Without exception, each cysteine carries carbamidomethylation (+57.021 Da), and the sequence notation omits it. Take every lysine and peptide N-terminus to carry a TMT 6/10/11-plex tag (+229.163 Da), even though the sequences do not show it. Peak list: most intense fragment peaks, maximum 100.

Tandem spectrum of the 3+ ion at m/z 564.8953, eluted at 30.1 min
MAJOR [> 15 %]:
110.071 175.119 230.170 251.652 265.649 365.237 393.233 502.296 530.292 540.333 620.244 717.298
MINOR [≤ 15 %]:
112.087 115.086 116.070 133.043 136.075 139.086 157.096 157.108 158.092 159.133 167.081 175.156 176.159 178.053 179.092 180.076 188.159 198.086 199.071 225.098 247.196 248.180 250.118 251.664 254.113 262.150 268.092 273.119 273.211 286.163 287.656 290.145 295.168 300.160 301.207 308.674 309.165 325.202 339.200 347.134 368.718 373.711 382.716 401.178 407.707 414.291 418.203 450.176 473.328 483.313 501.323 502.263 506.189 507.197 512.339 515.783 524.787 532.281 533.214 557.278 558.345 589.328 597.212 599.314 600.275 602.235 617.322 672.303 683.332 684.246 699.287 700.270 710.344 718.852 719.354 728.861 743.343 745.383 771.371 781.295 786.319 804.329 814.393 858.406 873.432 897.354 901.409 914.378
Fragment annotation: immonium H 110.071; immonium R-NH3 112.087; immonium C(cam) 133.043; immonium Y 136.075; y1-H2O 157.108; y1-NH3 158.092; y1 175.119; internal HS 225.098; cleaved tag 230.170; b2(2+) 265.649; y2-NH3 273.119; y2 290.145; b3-H2O(2+) 300.160; b3(2+) 309.165; a1 365.237; b1 393.233; b5-H3PO4(2+) 407.707; y3 450.176; a2 502.296; b2 530.292; y4-CH4SO 533.214; a3 589.328; y4 597.212; b3-H2O 599.314; b3 617.322; y5-CH4SO 620.244; y5 684.246; y6-CH4SO 717.298; b4 745.383; y6 781.295
Putative peptide: YHSQS(ph)PSM(ox)CDR
Est. probability: 99%
Other candidates: none in contention
Modified residues: phosphorylation on S5 and oxidation on M8 | Molecular formula: C62[13C]4H103N19[15N]O26PS2 | Precursor error: +0.3 ppm | Cleavages seen: 10 of 10 | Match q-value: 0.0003 | Source protein: Forkhead box protein F1 (FOXF1, Q12946) | Protein's organism: Homo sapiens

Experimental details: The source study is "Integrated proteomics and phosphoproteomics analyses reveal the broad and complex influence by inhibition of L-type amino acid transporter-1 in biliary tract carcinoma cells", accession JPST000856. Species: Homo sapiens. Recorded for this sample: strain: KKU-100; material: biliary tract cancer cells; extract: IMAC phosphopeptide enrichment. Proteins were subjected to digestion with trypsin. Instrument: Q Exactive.